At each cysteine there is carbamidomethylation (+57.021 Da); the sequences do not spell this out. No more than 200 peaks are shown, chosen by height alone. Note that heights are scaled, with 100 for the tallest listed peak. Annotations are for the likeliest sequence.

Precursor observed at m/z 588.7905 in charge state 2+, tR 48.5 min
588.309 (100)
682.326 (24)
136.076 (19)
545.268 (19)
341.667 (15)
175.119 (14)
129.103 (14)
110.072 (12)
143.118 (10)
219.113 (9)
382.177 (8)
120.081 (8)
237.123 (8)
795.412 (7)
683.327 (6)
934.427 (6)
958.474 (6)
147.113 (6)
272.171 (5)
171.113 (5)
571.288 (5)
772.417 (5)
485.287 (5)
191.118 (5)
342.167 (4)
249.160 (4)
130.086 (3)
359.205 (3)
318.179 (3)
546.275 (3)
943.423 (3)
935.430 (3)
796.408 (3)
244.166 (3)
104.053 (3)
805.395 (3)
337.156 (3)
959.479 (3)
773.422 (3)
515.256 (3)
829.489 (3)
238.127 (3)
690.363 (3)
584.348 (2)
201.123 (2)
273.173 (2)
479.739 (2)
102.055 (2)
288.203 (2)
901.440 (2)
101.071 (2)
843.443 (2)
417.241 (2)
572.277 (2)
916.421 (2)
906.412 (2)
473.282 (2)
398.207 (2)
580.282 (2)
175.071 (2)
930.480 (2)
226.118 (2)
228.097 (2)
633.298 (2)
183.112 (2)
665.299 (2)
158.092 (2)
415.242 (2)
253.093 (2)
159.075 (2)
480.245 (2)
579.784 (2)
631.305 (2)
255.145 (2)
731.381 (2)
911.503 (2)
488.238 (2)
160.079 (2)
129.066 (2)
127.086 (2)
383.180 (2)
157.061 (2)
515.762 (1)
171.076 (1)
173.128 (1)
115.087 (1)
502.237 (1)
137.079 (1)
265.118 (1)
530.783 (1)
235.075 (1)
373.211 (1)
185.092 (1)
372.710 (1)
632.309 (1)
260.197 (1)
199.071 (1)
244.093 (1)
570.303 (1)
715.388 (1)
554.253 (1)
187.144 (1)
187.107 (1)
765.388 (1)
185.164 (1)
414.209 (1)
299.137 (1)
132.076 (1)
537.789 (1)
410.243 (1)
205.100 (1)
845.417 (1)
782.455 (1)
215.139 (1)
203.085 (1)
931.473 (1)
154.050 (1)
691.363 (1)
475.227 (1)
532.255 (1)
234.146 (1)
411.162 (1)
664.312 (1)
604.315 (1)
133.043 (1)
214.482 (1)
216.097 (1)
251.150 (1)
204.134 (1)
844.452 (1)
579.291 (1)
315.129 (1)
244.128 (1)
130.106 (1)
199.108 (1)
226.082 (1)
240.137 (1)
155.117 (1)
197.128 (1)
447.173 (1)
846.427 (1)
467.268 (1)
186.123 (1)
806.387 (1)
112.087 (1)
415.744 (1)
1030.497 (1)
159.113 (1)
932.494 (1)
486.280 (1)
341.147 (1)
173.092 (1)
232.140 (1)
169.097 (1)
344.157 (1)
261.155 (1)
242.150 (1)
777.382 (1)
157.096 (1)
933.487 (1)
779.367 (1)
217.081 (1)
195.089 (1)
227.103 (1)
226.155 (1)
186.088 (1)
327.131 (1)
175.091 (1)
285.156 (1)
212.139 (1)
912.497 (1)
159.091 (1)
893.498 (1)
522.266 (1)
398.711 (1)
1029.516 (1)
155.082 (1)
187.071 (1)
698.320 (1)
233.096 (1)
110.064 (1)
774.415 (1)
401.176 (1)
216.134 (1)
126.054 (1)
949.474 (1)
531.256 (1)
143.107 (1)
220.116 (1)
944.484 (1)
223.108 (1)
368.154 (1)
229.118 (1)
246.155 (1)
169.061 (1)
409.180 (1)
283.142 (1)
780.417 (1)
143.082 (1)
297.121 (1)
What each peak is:
- y1 +R, 175.119
- y2 +P, 272.171
- y3 +S, 359.205
- y5 +GE, 545.268
- y6 +H, 682.326
- y6(2+), 341.667
- y7 +I, 795.412
- y7(2+), 398.207
- y8 +Y, 958.474
- y8(2+), 479.739
- y9 +A, 1029.516
- y9(2+), 515.256
- b2 +FA, 219.113
- b3 +Y, 382.177
- y1-NH3, 158.092
- y2-NH3, 255.145
- y6-H2O, 664.312
- y6-NH3, 665.299
- a2, 191.118
- precursor-H2O(2+), 579.784
- precursor-NH3(2+), 580.282
- SP-CO internal, 157.096
- GE-CO internal, 159.075
- GE-H2O internal, 169.061
- SP internal, 185.092
- GE internal, 187.071
- HG internal, 195.089
- ES-H2O internal, 199.071
- ES internal, 217.081
- IH internal, 251.150
- HGES internal, 411.162
- Imm-E, 102.055
- Imm-H, 110.072
- Imm-R-NH3, 112.087
- Imm-F, 120.081
- Imm-Y, 136.076
- Imm-Y 13C, 137.079
- b2 13C, 220.116
- y2 13C, 273.173
- y6(2+) 13C, 342.167
- b3 13C, 383.180
- y7(2+) 13C, 398.711
- y8(2+) 13C, 480.245
- y9(2+) 13C, 515.762
- y5 13C, 546.275
- y6 13C, 683.327
- y8 13C, 959.479
Match: FAYIHGESPR
ID confidence: 0.99
Mods: none; Calculated mass: 1175.5724 Da; Precursor error: -5.0 ppm; Explained intensity: 37%; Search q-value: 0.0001; Protein: Eukaryotic translation initiation factor 3 subunit B (DPMN_035275, A0A9D4M701)

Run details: Biological source: Dreissena rostriformis bugensis. Recorded for this sample: material: digestive gland. The digest was prepared with trypsin. Data were collected on Q Exactive HF-X.